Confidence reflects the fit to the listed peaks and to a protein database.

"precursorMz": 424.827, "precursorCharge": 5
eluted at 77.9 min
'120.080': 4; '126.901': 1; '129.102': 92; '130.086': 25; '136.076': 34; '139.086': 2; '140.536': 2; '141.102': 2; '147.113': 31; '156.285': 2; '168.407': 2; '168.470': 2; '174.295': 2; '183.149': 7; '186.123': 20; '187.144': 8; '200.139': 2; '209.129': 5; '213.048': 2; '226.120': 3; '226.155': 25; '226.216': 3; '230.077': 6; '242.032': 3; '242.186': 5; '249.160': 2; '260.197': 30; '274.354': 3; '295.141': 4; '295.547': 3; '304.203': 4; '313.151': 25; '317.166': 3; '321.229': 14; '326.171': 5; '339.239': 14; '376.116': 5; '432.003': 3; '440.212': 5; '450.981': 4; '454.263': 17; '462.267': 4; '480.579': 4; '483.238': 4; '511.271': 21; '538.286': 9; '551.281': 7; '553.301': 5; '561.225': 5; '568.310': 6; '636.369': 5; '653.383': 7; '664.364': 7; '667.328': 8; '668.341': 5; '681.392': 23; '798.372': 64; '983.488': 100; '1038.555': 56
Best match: KPLDNIKDNVGKMEDYIK, 0.99
Modified residues: none
Chemical formula: C93H154N24O30S
Matched intensity: 84%
Backbone bonds with an ion: 12 of 17
Organism: Plasmodium falciparum
Measured neutral mass: 2119.099 Da
Residues whose order the peaks leave open: K1-P2, K7-N9, G11-K12, D15-Y16
Peak labels: 129.102 = y1-H2O | 130.086 = y1-NH3 | 136.076 = Y immonium | 147.113 = y1 | 186.123 = int(GK) | 209.129 = b2-NH3 | 226.155 = b2 | 230.077 = int(DN) | 242.186 = y2-H2O | 260.197 = y2 | 317.166 = int(GKM) | 321.229 = b3-H2O | 326.171 = int(PLD) | 339.239 = b3 | 376.116 = int(MED) | 440.212 = int(PLDN) | 454.263 = b4 | 480.579 = y12^3+ | 483.238 = y8-H2O^2+ | 511.271 = b9-NH3^2+ | 538.286 = y4 | 551.281 = b5-NH3 | 553.301 = int(PLDNI) | 568.310 = b5 | 664.364 = b6-NH3 | 667.328 = y5 | 681.392 = b6 | 798.372 = y6 | 983.488 = y8 | 1038.555 = b9

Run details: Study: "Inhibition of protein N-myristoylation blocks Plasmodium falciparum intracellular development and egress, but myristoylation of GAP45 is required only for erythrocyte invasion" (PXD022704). Species: Plasmodium falciparum 3D7. The proteins had been digested by trypsin. The instrument was Q Exactive.